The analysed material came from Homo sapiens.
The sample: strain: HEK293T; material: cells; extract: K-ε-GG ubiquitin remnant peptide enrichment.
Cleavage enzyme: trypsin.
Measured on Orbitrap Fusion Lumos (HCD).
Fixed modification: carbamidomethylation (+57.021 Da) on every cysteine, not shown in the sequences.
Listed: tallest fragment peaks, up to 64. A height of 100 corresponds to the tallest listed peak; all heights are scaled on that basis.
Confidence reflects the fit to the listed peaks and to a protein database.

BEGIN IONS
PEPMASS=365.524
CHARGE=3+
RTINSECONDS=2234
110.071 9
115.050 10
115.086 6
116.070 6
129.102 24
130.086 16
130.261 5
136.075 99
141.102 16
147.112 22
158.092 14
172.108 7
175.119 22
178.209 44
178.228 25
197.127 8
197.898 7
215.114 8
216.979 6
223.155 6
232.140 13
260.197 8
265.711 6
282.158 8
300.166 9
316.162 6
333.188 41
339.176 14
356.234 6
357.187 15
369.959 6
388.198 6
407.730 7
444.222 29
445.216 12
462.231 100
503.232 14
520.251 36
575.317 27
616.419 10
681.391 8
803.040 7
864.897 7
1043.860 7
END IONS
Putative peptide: K(+114.04)NYLETGR
Confidence: secure
Modified residues: a diglycine remnant of ubiquitin on K1
Matched intensity: 56%
Bonds covered: 6 of 7
Neutral mass: 1093.550 Da
Fragment annotation: y1 = 175.119, y2 = 232.140, y3 = 333.188, y4 = 462.231, y5 = 575.317, b2 = 357.187, b3 = 520.251, y1-NH3 = 158.092, y2-NH3 = 215.114, y3-NH3 = 316.162, y4-H2O = 444.222, b2-H2O = 339.176, immonium Y = 136.075